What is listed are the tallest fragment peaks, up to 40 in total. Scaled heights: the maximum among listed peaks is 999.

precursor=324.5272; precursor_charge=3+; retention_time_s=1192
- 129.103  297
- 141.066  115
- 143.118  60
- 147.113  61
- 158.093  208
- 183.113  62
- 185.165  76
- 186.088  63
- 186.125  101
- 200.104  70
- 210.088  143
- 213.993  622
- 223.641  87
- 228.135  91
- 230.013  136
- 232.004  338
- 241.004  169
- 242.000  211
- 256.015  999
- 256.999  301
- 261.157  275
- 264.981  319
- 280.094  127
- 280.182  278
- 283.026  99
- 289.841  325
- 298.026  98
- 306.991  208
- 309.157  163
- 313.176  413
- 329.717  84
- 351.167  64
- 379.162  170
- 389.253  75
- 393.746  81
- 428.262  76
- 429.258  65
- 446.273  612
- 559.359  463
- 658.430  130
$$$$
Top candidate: NAGAVIGKGGK
Posterior probability: 0.99
Mods: none
Chemical formula: C41H74N14O13
Mass error: +3.9 ppm
Explained intensity: 36%
Taxon: Homo sapiens
Peak annotations: y5 at 446.273, y6 at 559.359, y1-H2O at 129.103, y6(2+) at 280.182, y3 at 261.157, a2 at 158.093, y7 at 658.430, y2-H2O at 186.125, GAV internal at 228.135, y5(2+) at 223.641, y7(2+) at 329.717, y9(2+) at 393.746, y4 at 389.253, AGA internal at 200.104, b2 at 186.088, y1 at 147.113

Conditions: Species of origin: Homo sapiens. Protein cleavage by trypsin. Ions fragmented via HCD.